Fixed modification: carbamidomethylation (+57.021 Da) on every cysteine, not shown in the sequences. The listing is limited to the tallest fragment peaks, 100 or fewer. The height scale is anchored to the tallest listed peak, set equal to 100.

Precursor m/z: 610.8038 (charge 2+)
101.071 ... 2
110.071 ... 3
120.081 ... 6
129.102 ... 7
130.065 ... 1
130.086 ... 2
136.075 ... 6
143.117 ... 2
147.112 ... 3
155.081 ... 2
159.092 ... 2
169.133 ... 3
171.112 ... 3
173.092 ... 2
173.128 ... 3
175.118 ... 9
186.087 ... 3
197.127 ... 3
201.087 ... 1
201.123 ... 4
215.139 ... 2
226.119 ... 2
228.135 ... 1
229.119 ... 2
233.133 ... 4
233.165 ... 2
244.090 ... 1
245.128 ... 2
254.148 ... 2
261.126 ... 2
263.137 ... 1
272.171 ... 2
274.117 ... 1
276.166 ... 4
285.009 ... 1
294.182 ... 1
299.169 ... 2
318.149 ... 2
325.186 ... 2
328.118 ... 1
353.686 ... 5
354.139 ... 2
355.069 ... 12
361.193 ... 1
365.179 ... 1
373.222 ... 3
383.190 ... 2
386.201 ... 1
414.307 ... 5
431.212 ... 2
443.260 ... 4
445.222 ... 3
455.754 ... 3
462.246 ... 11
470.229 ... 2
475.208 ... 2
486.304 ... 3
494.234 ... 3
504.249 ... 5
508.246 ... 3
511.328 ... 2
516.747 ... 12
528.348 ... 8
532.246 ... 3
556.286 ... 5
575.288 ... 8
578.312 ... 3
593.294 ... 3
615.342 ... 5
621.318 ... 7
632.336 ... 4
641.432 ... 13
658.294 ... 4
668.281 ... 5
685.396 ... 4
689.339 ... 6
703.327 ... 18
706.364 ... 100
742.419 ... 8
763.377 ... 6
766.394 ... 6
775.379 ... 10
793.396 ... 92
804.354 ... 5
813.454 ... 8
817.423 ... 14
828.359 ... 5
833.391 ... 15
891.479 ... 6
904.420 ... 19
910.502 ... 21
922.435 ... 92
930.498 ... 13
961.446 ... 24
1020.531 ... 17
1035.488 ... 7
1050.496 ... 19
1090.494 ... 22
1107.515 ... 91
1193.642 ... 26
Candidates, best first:
  LGQESPFWTR, 99%
Modified residues: none | Molecular formula: C56H81N15O16 | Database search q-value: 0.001 | Protein match: Cytokinin riboside 5'-monophosphate phosphoribohydrolase (PPAR00522_LOCUS1084, A0A7S0Y9S3) | Residues: 112-121
Peak assignments:
ion	m/z
y(1)	175.118
y(2)	276.166
y(3)	462.246
y(5)	706.364
y(5)^2	353.686
y(6)	793.396
y(7)	922.435
y(8)	1050.496
y(9)	1107.515
b(2)	171.112
b(3)	299.169
y(3)-NH3	445.222
y(5)-NH3	689.339
y(6)-H2O	775.379
y(7)-H2O	904.420
y(8)-H2O^2	516.747
y(9)-NH3	1090.494
a(2)	143.117
int GQ	186.087
int PF	245.128
Imm-Q	101.071
Imm-F	120.081
Imm-W	159.092

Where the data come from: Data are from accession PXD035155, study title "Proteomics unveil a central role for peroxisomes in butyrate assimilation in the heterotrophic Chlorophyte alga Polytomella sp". The analysed material came from Polytomella sp. SAG 198.80. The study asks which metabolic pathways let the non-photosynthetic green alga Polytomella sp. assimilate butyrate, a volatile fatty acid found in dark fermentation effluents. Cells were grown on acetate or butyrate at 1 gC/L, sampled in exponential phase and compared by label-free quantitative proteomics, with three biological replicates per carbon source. Cleaved with trypsin. Instrument: Q Exactive HF.